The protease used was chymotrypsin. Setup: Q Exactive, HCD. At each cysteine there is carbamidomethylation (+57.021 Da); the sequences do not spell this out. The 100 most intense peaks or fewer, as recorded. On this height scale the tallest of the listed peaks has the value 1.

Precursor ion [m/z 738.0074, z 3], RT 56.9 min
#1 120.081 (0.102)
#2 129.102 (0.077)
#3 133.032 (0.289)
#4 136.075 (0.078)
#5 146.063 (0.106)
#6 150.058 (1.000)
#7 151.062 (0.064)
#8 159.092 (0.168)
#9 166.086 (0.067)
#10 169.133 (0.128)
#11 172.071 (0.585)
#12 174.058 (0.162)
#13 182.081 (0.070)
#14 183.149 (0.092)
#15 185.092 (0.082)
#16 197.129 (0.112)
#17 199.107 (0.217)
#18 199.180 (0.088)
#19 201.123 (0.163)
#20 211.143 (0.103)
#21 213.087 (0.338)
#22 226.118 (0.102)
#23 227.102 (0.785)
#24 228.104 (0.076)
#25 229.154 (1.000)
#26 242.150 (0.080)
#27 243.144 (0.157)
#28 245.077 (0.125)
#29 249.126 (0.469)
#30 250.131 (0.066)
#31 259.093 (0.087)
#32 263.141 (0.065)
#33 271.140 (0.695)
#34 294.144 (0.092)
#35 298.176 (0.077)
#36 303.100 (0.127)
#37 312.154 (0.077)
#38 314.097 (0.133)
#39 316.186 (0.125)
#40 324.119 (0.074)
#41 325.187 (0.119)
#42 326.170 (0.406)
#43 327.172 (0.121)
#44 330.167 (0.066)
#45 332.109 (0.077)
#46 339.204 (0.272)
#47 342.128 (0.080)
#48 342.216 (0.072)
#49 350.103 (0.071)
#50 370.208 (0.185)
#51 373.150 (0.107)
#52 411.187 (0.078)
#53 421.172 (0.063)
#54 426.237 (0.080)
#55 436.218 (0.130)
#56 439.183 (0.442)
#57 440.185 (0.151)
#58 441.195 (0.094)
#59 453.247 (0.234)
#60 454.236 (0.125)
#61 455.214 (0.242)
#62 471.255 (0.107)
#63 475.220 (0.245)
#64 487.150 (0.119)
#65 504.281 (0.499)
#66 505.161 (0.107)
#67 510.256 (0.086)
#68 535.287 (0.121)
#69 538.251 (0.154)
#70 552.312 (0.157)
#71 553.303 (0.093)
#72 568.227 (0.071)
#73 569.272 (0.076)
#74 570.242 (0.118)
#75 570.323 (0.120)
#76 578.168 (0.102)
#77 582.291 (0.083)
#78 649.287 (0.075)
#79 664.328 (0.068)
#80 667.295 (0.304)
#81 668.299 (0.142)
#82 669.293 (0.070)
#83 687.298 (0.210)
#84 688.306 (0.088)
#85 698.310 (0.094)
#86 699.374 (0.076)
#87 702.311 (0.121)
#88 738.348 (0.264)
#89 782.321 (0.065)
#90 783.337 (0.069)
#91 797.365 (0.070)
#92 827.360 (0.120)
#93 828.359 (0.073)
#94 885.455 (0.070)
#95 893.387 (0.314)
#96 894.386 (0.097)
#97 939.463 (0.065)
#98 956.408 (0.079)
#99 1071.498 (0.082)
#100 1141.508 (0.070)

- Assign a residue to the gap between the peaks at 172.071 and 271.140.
  With a residue mass of 99.068, valine (V) matches the gap of 99.069.

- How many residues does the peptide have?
  The peptide has 20 residues.

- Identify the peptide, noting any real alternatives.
  GNVVTVEWADPVEEPDPEVM (prob. 99%)

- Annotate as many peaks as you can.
  150.058 -> y1 | 271.140 -> b3 | 172.071 -> b2 | 249.126 -> y2 | 439.183 -> int(EPDP) | 326.170 -> int(PVE) | 667.295 -> int(PVEEPD) | 475.220 -> y4 | 455.214 -> int(PVEE) | 453.247 -> b5-H2O | 687.298 -> y6 | 370.208 -> b4 | 159.092 -> immonium W | 243.144 -> a3 | 552.312 -> b6-H2O | 538.251 -> int(PDPEV) | 440.185 -> int(EPDP)+i | 668.299 -> int(PVEEPD)+i | 327.172 -> int(PVE)+i | 570.323 -> b6 | 471.255 -> b5 | 373.150 -> int(WAD) | 441.195 -> int(DPVE) | 688.306 -> y6+i | 342.128 -> int(EPD) | 312.154 -> int(DPV) | 324.119 -> int(EPD-H2O) | 342.216 -> a4 | 1141.508 -> y10 | 669.293 -> y6-H2O | 250.131 -> y2+i | 330.167 -> int(TVE) | 939.463 -> b9-NH3 | 151.062 -> y1+i

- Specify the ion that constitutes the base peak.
  m/z: 150.058 | Ion: y1 | Description: the last residue (M), charge 1+

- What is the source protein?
  Heterogeneous nuclear ribonucleoprotein R (HNRNPR, O43390), residues 318 to 337.

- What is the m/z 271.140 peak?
  Identity of m/z 271.140: b3 - the first 3 residues (GNV), charge 1+.

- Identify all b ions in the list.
  b2, b3, b4, b5 and b6.